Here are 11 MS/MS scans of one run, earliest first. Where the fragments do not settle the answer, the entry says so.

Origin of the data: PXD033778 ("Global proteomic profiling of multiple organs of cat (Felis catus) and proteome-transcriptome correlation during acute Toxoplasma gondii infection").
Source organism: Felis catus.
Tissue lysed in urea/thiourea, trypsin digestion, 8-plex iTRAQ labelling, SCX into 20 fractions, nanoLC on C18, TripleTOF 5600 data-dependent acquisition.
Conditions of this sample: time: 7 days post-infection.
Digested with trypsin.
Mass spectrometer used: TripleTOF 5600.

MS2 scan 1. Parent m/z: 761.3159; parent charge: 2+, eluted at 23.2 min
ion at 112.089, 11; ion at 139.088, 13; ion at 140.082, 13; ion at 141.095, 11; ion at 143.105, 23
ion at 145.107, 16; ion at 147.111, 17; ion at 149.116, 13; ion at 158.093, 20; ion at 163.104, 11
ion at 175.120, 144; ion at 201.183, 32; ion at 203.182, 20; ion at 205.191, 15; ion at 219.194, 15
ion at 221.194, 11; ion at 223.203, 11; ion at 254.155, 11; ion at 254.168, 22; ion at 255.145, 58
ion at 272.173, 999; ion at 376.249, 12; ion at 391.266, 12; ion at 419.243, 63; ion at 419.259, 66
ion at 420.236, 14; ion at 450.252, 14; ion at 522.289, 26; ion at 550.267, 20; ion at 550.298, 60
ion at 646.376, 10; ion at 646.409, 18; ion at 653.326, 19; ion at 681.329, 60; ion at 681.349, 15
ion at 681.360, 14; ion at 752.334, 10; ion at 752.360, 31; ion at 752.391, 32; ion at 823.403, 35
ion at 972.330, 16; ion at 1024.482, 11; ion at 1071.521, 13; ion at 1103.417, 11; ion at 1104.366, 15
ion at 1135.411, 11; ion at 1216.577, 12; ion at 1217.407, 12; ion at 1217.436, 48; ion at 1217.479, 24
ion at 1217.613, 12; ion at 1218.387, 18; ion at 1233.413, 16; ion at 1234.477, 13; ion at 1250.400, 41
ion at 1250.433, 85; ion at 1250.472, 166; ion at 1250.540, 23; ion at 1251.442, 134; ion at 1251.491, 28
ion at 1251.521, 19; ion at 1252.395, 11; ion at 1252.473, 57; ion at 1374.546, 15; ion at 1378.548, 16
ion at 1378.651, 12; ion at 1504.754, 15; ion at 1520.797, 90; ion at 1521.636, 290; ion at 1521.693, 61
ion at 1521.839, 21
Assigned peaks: no ion series assigned
Suggested sequence: unassigned

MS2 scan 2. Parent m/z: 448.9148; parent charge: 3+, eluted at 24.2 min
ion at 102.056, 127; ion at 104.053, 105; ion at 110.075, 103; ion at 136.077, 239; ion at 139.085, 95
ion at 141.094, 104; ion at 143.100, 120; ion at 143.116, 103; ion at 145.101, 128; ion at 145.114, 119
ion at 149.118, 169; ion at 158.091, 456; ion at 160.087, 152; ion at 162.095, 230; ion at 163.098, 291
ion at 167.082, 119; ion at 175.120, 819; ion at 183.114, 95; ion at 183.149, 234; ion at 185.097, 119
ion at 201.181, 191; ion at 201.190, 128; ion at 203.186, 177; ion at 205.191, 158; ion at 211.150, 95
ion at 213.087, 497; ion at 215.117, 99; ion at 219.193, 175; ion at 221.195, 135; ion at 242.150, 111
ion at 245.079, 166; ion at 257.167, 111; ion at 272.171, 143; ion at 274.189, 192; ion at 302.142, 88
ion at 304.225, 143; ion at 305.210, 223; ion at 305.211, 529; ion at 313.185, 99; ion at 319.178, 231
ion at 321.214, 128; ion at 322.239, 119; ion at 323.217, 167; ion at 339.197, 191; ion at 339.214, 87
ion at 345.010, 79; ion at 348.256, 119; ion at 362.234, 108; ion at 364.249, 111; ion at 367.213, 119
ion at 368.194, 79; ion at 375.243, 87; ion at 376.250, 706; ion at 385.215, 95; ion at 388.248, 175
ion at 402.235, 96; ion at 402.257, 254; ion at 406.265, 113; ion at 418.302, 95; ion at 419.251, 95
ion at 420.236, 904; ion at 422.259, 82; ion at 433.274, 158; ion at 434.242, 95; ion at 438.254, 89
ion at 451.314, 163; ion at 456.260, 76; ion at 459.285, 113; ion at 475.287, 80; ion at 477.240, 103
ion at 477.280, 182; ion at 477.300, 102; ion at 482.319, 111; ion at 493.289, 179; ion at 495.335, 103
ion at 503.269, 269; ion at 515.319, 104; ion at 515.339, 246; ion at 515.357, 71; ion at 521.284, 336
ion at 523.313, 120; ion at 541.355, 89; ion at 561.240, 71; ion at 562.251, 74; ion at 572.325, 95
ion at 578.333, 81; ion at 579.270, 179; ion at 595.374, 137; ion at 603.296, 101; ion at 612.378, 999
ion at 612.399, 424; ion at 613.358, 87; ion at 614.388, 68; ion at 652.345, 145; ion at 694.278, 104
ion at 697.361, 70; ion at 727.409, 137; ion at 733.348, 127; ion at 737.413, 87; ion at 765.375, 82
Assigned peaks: y1 +R 175.120 | y2 +V 274.189 | y4 +LQ 515.339 | y5 +P 612.378 | y6 +D 727.409 | b1 +[+304.2054]-D 420.236 | b2 +T 521.284 | y1-NH3 158.091 | y3-NH3 385.215 | b2-H2O 503.269 | a2 493.289 | tag ion 305.211
Suggested sequence: [+304.2054]-DTPDPLQVR (good, 85%)
Chemical formula: C51[13C]7H97N16[15N]O19 | Bonds covered: 7 of 8 | Stretches of unproven order: L6-Q7

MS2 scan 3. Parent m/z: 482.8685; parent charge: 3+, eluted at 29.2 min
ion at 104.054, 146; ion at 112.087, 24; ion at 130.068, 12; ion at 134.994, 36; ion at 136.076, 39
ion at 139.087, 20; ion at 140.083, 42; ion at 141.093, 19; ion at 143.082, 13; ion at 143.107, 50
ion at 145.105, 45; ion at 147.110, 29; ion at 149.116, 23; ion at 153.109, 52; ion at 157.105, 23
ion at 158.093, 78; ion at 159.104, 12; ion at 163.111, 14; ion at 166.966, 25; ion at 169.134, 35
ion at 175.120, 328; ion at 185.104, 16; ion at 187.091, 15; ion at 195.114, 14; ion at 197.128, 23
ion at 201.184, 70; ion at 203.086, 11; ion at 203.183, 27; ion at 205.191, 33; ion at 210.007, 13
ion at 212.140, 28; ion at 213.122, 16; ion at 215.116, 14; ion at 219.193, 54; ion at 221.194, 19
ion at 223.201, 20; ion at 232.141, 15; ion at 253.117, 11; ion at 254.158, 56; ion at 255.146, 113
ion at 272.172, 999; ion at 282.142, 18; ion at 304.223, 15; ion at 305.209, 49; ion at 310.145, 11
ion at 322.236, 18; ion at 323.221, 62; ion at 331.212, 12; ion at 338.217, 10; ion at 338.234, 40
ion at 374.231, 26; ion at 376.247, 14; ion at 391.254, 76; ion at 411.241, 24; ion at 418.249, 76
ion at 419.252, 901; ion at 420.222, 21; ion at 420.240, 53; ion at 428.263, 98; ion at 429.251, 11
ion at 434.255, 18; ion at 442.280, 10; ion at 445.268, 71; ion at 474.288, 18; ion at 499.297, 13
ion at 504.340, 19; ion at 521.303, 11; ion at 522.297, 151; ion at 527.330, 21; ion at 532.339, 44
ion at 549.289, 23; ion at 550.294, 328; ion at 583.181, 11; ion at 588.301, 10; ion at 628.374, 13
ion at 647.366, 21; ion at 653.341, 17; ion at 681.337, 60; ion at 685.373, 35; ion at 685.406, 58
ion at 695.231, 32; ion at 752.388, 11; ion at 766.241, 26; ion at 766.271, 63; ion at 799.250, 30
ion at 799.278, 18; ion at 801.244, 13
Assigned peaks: no ion series assigned
Suggested sequence: not identified

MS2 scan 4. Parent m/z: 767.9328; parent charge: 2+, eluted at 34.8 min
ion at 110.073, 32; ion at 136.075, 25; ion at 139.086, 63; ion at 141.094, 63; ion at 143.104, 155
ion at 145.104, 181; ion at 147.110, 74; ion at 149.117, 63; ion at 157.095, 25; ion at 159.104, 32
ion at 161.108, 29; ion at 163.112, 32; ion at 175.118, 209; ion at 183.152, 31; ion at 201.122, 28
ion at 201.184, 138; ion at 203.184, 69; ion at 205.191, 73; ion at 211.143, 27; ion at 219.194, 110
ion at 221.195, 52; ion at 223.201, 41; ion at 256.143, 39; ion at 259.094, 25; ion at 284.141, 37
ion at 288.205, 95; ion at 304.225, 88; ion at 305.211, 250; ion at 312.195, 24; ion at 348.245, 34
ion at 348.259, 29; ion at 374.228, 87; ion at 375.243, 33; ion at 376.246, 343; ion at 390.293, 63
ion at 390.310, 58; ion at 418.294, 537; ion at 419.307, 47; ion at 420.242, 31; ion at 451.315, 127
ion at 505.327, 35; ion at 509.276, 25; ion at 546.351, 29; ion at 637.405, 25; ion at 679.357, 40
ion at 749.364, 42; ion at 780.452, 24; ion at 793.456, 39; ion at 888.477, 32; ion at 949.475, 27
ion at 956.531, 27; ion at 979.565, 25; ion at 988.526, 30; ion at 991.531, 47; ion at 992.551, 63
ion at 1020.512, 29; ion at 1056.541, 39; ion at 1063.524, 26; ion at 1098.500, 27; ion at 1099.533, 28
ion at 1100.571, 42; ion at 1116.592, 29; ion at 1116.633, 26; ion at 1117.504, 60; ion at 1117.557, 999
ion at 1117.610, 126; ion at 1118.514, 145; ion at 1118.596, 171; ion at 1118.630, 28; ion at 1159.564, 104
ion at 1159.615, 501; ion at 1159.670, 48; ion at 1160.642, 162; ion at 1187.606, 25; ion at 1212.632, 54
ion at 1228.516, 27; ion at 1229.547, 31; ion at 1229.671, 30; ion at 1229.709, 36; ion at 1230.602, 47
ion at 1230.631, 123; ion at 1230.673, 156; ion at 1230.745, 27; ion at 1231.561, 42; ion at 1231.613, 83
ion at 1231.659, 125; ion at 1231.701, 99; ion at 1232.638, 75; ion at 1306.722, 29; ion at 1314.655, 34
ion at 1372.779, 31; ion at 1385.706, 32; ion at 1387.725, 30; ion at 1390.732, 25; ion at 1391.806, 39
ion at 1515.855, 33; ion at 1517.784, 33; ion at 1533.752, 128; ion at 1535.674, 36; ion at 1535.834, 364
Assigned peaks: no ion series assigned
Suggested sequence: unknown

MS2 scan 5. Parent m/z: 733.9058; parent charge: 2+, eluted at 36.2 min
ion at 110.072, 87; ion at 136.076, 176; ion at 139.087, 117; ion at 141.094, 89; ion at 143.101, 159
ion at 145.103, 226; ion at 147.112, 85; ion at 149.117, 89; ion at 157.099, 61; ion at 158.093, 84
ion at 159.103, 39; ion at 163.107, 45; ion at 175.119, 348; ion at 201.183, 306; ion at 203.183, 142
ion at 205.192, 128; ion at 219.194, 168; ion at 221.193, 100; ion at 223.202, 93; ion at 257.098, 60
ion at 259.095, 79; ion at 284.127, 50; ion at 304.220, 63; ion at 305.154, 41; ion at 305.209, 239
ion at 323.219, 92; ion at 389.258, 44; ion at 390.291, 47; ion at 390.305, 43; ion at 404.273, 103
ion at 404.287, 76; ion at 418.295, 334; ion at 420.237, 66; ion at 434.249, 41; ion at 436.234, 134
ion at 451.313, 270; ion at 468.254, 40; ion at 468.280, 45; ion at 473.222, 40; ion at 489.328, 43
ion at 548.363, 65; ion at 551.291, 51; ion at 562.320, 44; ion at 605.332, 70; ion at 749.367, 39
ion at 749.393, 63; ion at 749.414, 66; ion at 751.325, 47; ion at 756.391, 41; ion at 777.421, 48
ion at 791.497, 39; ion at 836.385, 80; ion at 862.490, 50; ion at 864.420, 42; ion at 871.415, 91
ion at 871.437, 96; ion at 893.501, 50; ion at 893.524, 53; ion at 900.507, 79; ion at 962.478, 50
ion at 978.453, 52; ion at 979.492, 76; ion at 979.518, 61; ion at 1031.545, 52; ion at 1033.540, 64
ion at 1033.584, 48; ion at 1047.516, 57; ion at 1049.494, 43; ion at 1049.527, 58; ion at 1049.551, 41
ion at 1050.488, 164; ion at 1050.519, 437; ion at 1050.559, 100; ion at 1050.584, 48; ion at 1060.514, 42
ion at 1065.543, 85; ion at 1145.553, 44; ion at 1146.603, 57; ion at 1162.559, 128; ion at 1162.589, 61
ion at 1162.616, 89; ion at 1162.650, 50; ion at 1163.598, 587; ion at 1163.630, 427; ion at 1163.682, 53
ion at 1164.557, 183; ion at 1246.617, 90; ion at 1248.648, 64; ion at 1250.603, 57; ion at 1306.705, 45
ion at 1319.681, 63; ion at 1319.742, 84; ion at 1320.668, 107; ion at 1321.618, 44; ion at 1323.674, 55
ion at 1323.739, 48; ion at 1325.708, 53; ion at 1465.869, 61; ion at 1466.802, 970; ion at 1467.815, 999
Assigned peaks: no ion series assigned
Suggested sequence: unknown

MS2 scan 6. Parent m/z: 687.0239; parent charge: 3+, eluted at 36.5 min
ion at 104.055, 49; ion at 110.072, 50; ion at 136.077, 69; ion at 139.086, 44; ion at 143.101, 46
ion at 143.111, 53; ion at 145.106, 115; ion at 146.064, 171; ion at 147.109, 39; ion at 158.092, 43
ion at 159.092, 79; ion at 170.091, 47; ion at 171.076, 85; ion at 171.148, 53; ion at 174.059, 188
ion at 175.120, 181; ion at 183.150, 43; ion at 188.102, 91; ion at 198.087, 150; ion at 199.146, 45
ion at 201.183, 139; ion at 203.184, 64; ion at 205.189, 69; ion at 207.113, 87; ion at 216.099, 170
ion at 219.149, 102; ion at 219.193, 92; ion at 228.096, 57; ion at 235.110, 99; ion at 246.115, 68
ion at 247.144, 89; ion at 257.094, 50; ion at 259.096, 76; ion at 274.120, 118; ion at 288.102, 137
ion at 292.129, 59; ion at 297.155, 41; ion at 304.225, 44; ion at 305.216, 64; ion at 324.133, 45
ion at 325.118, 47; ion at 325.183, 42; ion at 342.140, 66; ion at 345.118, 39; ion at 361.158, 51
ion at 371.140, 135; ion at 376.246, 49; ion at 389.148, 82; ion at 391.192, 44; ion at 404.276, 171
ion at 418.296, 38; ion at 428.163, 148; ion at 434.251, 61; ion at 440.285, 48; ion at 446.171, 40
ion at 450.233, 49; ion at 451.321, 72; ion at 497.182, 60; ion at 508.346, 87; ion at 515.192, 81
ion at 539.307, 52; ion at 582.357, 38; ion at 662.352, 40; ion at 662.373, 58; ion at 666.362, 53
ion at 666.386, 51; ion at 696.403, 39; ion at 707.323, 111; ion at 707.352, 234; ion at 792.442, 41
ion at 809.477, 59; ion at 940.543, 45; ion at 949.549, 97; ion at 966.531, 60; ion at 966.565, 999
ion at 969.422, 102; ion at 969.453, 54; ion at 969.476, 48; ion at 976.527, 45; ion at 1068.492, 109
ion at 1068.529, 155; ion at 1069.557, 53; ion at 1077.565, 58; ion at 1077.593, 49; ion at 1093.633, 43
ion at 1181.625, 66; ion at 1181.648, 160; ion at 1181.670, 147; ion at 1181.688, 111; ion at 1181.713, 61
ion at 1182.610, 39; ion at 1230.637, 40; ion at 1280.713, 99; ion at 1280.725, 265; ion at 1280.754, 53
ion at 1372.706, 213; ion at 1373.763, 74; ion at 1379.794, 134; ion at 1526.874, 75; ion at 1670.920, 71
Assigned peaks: no ion series assigned
Suggested sequence: unassigned

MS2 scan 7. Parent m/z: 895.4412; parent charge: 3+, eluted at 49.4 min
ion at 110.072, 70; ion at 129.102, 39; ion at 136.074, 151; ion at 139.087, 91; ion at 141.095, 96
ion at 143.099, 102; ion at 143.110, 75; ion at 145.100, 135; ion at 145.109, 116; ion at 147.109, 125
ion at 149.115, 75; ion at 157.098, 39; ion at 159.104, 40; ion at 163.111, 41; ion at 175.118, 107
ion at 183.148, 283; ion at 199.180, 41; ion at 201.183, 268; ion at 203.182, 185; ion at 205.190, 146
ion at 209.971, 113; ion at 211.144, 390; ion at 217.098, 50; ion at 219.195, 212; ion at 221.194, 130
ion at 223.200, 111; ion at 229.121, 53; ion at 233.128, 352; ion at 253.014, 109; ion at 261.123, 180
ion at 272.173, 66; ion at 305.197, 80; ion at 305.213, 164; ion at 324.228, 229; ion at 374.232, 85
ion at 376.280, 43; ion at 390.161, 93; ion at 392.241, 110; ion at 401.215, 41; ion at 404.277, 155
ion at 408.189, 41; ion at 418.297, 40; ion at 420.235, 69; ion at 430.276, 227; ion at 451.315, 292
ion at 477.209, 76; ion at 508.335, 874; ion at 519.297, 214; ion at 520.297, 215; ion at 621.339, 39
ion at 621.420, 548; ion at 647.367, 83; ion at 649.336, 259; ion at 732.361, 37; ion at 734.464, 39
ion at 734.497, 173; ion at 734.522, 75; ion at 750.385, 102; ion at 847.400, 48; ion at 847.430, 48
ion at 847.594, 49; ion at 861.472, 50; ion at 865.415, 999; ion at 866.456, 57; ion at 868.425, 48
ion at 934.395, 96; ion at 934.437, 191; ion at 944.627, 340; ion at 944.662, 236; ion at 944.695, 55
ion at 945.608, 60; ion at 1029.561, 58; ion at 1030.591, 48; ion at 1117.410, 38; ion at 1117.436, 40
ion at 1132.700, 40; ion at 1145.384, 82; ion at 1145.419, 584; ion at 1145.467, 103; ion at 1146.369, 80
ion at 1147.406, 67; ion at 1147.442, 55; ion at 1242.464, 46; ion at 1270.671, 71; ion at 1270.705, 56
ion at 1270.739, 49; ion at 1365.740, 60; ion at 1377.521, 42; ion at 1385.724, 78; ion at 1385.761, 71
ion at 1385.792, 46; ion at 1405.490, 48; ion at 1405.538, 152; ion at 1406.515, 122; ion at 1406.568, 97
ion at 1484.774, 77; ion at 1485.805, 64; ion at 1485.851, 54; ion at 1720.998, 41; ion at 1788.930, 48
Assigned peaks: no ion series assigned
Suggested sequence: unassigned

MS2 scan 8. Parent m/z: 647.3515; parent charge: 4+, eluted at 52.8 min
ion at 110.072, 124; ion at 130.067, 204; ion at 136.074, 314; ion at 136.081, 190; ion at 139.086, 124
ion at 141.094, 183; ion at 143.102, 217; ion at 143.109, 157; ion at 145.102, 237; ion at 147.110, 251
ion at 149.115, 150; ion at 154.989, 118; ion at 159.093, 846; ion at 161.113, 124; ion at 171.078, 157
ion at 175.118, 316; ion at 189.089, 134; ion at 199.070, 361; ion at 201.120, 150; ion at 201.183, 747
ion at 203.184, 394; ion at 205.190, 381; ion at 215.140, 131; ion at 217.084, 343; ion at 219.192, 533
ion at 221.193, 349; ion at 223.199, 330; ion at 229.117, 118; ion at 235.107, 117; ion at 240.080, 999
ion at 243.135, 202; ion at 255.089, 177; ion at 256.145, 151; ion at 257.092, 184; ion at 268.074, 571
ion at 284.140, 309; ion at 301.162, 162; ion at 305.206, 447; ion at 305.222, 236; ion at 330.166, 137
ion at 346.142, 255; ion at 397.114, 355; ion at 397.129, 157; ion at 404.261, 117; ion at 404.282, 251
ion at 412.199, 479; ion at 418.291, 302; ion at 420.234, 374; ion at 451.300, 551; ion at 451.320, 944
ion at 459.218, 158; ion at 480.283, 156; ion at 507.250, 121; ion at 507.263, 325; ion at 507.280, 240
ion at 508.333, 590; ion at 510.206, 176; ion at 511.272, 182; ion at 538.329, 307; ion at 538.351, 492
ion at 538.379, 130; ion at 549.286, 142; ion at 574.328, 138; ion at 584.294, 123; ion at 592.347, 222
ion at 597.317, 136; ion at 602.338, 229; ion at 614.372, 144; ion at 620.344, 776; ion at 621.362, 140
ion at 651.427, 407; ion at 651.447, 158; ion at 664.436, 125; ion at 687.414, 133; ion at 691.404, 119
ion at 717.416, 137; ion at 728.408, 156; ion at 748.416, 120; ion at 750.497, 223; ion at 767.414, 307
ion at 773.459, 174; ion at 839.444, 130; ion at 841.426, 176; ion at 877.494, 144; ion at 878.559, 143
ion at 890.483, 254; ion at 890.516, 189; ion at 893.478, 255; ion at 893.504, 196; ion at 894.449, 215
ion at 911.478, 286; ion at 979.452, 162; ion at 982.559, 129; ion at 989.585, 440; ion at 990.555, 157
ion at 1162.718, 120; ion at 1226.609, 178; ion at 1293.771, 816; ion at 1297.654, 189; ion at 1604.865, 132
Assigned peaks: no ion series assigned
Suggested sequence: not identified

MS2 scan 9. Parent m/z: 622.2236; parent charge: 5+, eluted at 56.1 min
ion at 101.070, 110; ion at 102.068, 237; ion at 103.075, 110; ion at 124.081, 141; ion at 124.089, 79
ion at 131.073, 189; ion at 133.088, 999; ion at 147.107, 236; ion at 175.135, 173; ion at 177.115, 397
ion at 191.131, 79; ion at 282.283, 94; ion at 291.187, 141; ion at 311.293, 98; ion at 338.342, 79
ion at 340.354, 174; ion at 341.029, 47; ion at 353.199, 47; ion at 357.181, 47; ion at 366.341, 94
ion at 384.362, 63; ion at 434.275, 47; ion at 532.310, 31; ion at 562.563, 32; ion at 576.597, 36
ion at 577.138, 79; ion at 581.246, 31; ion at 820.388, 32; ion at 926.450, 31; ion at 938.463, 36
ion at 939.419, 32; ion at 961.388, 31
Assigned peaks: no ion series assigned
Suggested sequence: unassigned

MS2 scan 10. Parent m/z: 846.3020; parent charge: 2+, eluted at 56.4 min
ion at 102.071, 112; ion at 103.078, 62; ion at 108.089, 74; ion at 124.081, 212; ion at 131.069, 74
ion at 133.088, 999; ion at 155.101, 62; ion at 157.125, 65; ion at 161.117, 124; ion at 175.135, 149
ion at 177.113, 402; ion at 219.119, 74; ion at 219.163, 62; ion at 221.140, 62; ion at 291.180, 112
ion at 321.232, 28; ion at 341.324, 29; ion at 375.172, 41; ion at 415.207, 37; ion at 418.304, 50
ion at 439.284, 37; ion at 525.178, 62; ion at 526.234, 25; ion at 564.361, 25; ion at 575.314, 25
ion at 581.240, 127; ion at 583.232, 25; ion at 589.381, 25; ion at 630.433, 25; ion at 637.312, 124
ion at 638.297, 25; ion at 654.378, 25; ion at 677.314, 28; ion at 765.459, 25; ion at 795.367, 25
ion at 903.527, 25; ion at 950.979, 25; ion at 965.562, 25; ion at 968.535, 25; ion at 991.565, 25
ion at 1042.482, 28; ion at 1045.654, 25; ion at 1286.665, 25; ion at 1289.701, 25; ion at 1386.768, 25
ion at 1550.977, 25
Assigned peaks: no ion series assigned
Suggested sequence: unknown

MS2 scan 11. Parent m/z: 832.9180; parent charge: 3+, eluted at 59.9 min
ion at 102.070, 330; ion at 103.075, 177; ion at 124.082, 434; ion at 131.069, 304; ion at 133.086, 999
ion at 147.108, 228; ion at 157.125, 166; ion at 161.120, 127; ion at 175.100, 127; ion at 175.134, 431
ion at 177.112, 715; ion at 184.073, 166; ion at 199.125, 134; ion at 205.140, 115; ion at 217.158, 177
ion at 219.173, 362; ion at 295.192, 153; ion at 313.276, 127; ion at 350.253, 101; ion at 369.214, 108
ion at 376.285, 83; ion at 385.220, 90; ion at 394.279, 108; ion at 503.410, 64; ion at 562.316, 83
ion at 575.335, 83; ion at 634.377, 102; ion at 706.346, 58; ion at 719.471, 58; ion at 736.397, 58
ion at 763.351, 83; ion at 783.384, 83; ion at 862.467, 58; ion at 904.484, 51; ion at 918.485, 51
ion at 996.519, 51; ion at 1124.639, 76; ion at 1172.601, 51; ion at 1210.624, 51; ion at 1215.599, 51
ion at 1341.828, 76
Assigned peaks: no ion series assigned
Suggested sequence: no peptide assigned